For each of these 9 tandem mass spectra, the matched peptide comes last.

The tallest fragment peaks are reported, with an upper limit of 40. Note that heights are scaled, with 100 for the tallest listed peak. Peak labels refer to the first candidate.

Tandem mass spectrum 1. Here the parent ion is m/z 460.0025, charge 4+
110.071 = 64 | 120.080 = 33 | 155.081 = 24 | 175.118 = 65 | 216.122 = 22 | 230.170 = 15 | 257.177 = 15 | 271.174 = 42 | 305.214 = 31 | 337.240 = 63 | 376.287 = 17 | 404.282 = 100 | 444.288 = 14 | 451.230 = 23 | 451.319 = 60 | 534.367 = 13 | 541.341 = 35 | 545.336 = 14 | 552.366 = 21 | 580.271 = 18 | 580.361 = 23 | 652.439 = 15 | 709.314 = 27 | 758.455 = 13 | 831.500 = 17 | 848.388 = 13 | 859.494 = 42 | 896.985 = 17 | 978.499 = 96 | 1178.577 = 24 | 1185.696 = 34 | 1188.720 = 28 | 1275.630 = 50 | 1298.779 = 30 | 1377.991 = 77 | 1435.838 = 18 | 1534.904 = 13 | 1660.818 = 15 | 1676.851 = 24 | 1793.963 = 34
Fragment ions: 120.080 [immonium F], 175.118 [y1], 305.214 [tag ion], 451.230 [y3], 534.367 [a2], 545.336 [b2-NH3], 580.271 [y4], 709.314 [y5], 831.500 [a5], 848.388 [y6-NH3], 859.494 [b5], 978.499 [y7], 1178.577 [y9], 1275.630 [y10]
Candidate: [TMTpro]-RTPAEIREEFER [near certain]
Precursor error: -0.3 ppm; Share of listed intensity explained: 36%; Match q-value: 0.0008; Organism: Mus musculus; Stretches of unproven order: R1-T2, A4-E5, I6-R7, F10-E11

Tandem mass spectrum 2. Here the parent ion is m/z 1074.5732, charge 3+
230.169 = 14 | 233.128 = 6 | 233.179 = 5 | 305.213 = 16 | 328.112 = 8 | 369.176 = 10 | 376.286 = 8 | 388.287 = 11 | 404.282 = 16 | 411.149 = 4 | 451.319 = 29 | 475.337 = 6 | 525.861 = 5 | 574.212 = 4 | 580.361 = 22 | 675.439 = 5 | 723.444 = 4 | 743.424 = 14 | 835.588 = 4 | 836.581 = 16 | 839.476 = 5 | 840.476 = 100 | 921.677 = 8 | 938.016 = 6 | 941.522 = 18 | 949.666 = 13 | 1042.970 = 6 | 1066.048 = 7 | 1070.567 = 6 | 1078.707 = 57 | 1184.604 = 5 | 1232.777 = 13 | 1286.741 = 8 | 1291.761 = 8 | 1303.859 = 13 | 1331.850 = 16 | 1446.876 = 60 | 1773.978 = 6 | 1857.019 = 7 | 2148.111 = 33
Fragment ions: 305.213 [tag ion], 328.112 [int. DPD], 369.176 [int. PGVD], 376.286 [a1], 404.282 [b1], 451.319 [y1], 475.337 [b3²⁺], 580.361 [y2], 675.439 [int. K[TMTpro]IE], 743.424 [y3], 836.581 [b2], 840.476 [y4], 921.677 [a3], 938.016 [b12²⁺], 941.522 [y5], 949.666 [b3], 1070.567 [y6], 1078.707 [b4], 1184.604 [y7], 1232.777 [b6], 1303.859 [a7], 1331.850 [b7], 1446.876 [b8], 1773.978 [b11], 1857.019 [b12-H2O]
Candidate: [TMTpro]-VK[TMTpro]IEPGVDPDDTYNETPYEK[TMTpro] [near certain]
Precursor error: +0.5 ppm; Share of listed intensity explained: 79%; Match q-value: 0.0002; Organism: Mus musculus; Stretches of unproven order: P5-G6, P9-D11

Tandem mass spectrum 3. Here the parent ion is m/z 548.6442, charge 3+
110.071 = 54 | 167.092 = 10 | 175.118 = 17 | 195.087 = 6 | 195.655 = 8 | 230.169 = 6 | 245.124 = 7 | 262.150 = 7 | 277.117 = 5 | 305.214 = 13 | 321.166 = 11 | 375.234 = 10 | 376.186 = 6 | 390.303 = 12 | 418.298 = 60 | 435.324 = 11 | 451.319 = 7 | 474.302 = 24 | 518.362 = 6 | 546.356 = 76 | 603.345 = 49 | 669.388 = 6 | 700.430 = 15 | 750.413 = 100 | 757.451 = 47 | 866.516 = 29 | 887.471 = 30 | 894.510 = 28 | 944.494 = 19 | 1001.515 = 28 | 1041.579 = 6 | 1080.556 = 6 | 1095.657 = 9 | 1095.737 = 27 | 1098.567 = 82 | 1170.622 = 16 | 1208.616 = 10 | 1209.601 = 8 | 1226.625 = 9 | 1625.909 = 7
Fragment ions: 110.071 [immonium H], 167.092 [int. GH-CO], 175.118 [y1], 195.087 [int. GH], 245.124 [y2-NH3], 262.150 [y2], 277.117 [int. FE], 305.214 [tag ion], 375.234 [y3], 376.186 [int. FEV], 390.303 [a1], 418.298 [b1], 474.302 [y4], 518.362 [a2], 546.356 [b2], 603.345 [y5], 700.430 [b4], 750.413 [y6], 757.451 [b5], 866.516 [a6], 887.471 [y7], 894.510 [b6], 944.494 [y8], 1001.515 [y9], 1041.579 [b7], 1080.556 [y10-H2O], 1098.567 [y10], 1170.622 [b8], 1208.616 [y11-H2O], 1209.601 [y11-NH3], 1226.625 [y11]
Candidate: [TMTpro]-IQPGGHFEVLSR [near certain]
Precursor error: -0.5 ppm; Share of listed intensity explained: 90%; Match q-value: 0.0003; Organism: Mus musculus; Stretches of unproven order: none

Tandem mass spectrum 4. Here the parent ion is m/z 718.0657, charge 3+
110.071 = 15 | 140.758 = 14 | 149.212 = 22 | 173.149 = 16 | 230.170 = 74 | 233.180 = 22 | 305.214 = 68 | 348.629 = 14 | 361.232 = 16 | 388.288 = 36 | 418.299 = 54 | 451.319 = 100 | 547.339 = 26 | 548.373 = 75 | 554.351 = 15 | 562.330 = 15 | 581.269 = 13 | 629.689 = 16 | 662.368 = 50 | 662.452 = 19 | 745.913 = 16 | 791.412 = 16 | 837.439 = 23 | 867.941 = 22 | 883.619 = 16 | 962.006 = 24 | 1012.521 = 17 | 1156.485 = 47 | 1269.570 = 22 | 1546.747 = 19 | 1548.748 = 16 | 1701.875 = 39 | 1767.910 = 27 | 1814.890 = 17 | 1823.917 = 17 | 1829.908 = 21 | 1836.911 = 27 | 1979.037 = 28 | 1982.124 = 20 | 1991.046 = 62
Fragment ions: 305.214 [tag ion], 418.299 [b1], 451.319 [y1], 547.339 [b2], 662.368 [b3], 745.913 [y7²⁺], 791.412 [b4], 867.941 [y9²⁺], 883.619 [y2], 1156.485 [b7], 1269.570 [b8], 1701.875 [b9]
Candidate: [+304.2071]-LEDEC[+45.9877]SELK[+304.2071]K[+304.2071] [very likely]

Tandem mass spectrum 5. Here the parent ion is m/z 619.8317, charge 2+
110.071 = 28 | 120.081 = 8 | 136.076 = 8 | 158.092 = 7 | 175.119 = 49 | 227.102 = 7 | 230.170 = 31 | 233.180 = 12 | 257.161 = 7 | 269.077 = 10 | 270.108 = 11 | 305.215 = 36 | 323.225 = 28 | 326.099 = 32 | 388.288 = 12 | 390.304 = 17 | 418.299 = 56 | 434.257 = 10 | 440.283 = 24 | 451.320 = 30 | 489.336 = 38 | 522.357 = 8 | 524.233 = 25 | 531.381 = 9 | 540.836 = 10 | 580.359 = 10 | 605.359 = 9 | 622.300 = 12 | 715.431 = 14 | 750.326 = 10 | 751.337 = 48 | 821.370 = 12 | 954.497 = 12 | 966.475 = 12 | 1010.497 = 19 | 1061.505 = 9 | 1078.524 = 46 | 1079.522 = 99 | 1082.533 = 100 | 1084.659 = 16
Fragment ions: 158.092 [y1-NH3], 175.119 [y1], 257.161 [y2-NH3], 305.215 [tag ion], 390.304 [a1], 418.299 [b1], 489.336 [b2], 524.233 [y4], 715.431 [b4], 750.326 [y6], 821.370 [y7]
Candidate: [+304.2071]-LAPETC[+45.9877]VR [very likely]
Organism: Mus musculus

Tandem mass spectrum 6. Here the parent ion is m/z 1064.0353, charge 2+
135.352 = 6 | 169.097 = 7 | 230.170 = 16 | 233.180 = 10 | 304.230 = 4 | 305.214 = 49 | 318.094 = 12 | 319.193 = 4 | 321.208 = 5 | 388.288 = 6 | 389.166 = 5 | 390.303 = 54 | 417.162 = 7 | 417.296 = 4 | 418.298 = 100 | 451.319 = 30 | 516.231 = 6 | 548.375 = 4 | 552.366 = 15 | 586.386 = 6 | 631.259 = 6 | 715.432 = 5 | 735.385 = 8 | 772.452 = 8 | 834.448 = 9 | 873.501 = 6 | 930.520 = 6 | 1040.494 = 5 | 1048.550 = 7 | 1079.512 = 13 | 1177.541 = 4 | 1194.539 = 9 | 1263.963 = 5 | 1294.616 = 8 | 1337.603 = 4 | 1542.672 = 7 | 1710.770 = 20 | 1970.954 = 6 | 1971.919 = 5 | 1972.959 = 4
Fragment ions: 169.097 [int. PA], 305.214 [tag ion], 318.094 [int. PAC[+45.9877]], 390.303 [a1], 417.162 [int. PAC[+45.9877]V], 418.298 [b1], 451.319 [y1], 516.231 [int. PAC[+45.9877]VV], 552.366 [y2], 586.386 [b3], 631.259 [int. PAC[+45.9877]VVD], 715.432 [y3], 735.385 [b4], 772.452 [y4], 834.448 [b5], 873.501 [y5], 930.520 [y6], 1048.550 [b7], 1079.512 [y7], 1194.539 [y8], 1337.603 [b10-H2O]
Candidate: [+304.2071]-LPAC[+45.9877]VVDC[+45.9877]GTGYTK[+304.2071] [very likely]
Organism: Mus musculus

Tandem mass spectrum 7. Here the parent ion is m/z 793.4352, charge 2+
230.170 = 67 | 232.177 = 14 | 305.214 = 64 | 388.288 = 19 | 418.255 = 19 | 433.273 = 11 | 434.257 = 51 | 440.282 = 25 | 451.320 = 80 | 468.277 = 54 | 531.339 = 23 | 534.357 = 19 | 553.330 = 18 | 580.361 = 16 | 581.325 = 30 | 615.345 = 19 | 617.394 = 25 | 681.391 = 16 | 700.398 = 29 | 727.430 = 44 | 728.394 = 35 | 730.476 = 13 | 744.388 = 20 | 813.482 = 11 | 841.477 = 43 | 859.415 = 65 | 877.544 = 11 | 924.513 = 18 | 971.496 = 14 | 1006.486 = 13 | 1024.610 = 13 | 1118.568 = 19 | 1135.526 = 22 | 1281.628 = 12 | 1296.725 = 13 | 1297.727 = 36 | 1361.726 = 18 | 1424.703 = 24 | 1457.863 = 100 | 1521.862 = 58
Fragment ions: 305.214 [tag ion], 434.257 [b1], 451.320 [y1], 534.357 [y2-CH4SO], 553.330 [a2], 581.325 [b2], 681.391 [y3-CH4SO], 700.398 [a3], 728.394 [b3], 813.482 [a4], 841.477 [b4], 924.513 [b5-CH4SO]
Candidate: [TMTpro]-EFFLM[Oxidation]M[Oxidation]K[TMTpro] [near certain]
Precursor error: +1.1 ppm; Share of listed intensity explained: 34%; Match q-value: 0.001; Organism: Mus musculus; Stretches of unproven order: none

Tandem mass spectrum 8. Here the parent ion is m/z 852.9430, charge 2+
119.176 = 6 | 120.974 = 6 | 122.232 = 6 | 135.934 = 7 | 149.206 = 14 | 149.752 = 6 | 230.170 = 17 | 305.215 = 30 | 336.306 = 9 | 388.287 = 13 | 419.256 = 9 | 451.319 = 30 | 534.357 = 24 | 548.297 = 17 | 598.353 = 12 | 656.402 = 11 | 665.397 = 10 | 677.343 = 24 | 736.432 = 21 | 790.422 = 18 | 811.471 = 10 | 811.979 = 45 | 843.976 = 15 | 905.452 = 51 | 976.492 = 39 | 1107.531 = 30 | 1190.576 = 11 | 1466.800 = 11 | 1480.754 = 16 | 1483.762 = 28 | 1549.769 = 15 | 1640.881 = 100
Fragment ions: 305.215 [tag ion], 419.256 [b1], 451.319 [y1], 534.357 [y2-CH4SO], 548.297 [b2], 598.353 [y2], 665.397 [y3-CH4SO], 677.343 [b3], 736.432 [y4-CH4SO], 790.422 [b4], 905.452 [b5], 976.492 [b6], 1107.531 [b7]
Candidate: [TMTpro]-NEELDAMM[Oxidation]K[TMTpro] [near certain]
Precursor error: -0.3 ppm; Share of listed intensity explained: 48%; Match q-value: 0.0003; Stretches of unproven order: none

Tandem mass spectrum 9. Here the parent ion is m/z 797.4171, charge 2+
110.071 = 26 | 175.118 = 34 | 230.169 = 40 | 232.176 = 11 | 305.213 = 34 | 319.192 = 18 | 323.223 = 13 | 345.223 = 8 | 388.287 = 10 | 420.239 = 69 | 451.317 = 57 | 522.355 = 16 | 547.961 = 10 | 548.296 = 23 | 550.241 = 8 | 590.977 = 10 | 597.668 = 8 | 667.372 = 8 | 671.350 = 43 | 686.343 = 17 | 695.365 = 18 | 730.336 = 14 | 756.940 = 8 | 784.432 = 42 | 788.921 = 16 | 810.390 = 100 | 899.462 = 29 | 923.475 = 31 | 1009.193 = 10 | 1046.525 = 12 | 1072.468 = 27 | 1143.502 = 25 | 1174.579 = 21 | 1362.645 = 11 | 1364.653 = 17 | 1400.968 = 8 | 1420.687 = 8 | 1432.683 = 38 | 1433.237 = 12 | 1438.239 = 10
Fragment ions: 305.213 [tag ion], 420.239 [b1], 451.317 [y1], 522.355 [y2], 548.296 [b2], 667.372 [a3], 671.350 [y3], 695.365 [b3], 784.432 [y4], 810.390 [b4], 899.462 [y5], 923.475 [b5], 1046.525 [y6], 1072.468 [b6], 1143.502 [b7], 1174.579 [y7]
Candidate: [+304.2071]-DQFDIC[+45.9877]AK[+304.2071] [very likely]
Organism: Mus musculus

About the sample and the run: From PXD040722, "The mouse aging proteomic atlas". The analysed material came from Mus musculus. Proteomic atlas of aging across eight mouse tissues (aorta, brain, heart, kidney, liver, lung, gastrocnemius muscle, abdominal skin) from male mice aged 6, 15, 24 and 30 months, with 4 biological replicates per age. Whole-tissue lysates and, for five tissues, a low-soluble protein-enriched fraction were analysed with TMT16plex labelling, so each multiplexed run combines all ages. Digest: trypsin. Source instrument: Orbitrap Fusion Lumos.